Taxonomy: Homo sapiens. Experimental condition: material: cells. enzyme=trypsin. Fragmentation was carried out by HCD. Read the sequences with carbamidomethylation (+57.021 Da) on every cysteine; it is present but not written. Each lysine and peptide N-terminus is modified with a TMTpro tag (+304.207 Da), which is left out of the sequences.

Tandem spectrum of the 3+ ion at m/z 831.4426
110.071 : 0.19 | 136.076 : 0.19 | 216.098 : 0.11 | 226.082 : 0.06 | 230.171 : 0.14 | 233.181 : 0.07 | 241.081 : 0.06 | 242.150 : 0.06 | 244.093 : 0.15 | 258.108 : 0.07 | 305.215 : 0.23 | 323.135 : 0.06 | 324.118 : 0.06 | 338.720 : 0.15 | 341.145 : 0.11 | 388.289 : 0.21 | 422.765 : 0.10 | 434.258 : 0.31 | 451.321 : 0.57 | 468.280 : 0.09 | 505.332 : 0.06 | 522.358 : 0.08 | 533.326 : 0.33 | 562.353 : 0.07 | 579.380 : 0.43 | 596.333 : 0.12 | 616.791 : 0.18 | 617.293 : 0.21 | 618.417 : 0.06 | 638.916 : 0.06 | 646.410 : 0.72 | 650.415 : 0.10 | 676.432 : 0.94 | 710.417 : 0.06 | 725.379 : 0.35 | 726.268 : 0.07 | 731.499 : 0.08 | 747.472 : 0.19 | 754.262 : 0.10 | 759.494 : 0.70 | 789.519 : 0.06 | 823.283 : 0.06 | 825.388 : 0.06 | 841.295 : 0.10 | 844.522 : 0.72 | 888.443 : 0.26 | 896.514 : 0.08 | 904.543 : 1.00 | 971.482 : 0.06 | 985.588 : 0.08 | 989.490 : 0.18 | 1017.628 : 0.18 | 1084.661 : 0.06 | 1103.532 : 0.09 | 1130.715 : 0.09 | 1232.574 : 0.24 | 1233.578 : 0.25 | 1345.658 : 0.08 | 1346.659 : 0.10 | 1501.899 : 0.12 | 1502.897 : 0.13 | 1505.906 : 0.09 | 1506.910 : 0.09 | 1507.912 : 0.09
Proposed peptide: YQEYTNELQETLPQK
Reliability: very high, 99%
Modified residues: only the fixed ones; Theoretical neutral mass: 2491.3092 Da; Precursor error: -1.3 ppm; Explained intensity: 37%; Bond coverage: 12 of 14; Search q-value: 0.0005; From protein: Serine/threonine-protein kinase TBK1 (TBK1, Q9UHD2); Location: 647-661; Order not fixed by the main ion series: Q9-T11
Interpreted peaks: 136.076 [imm. Y] | 305.215 [tag ion] | 338.720 [y(3)^2] | 451.321 [y(1)] | 468.280 [b(1)] | 562.353 [y(2)-NH3] | 579.380 [y(2)] | 596.333 [b(2)] | 676.432 [y(3)] | 725.379 [b(3)] | 789.519 [y(4)] | 888.443 [b(4)] | 971.482 [b(5)-H2O] | 989.490 [b(5)] | 1103.532 [b(6)] | 1232.574 [b(7)] | 1233.578 [b(7) 13C] | 1345.658 [b(8)] | 1346.659 [b(8) 13C]